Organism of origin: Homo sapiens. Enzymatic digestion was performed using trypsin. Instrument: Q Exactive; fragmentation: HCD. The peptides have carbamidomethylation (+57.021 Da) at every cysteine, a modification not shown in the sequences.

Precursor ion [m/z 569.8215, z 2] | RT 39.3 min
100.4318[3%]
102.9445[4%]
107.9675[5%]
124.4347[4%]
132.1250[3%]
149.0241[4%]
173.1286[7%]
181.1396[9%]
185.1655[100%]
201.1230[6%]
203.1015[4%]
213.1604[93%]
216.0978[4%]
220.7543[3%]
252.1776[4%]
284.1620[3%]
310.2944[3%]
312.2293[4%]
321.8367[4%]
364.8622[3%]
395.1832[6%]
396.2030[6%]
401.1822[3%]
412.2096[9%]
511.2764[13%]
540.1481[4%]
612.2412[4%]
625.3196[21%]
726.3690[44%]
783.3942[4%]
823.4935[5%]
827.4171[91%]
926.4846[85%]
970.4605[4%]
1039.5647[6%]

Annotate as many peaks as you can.
181.1396 y1+ +R(+6) | 252.1776 y2+ +A | 412.2096 y3+ +C | 511.2764 y4+ +V | 625.3196 y5+ +N | 726.3690 y6+ +T | 827.4171 y7+ +T | 926.4846 y8+ +V | 1039.5647 y9+ +L | 213.1604 b2+ +VL | 312.2293 b3+ +V | 395.1832 y3-NH3+ | 185.1655 a2+ | 173.1286 internal-VT-CO | 201.1230 internal-VT | 203.1015 internal-TT | 216.0978 internal-TN

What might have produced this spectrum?
VLVTTNVCAR(+6) (prob. 0.99)

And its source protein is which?
ATP-dependent RNA helicase DDX19A (DDX19A, Q9NUU7), residues 385 to 394 (not unique: other genes encoding it, 1).

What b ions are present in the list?
b2 and b3.

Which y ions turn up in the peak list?
y1, y2, y3, y4, y5, y6, y7, y8 and y9.

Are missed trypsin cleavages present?
None.